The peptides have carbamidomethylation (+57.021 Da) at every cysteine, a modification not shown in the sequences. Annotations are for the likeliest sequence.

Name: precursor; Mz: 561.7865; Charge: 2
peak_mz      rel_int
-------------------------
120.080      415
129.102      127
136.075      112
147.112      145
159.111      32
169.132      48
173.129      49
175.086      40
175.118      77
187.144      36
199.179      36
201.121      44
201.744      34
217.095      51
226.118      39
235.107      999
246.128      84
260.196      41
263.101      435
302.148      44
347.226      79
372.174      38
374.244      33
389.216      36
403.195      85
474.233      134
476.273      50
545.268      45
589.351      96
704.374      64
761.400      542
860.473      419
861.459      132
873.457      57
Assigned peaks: y1 +K at 147.112; y2 +L at 260.196; y3 +S at 347.226; y4 +E at 476.273; y5 +I at 589.351; y6 +D at 704.374; y7 +G at 761.400; y8 +V at 860.473; b2 +DF at 263.101; y1-H2O at 129.102; a2 at 235.107; int SL-CO at 173.129; int SL at 201.121; imm F at 120.080
Possible sequences:
1. DFVGDIESLK (0.99)
Molecular formula: C50H79N11O18 | Precursor error: -1.8 ppm | Share of listed intensity explained: 75% | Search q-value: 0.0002 | Measured neutral mass: 1121.558 Da

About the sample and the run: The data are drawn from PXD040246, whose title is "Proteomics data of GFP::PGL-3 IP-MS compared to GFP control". The biological material was derived from Caenorhabditis elegans. Conditions of this sample: material: embryos; treatment: heat stress (26 °C); extract: GFP-Trap immunoprecipitation. The proteins underwent trypsin digestion. MS2 spectra: HCD, acquired on Orbitrap Exploris 480.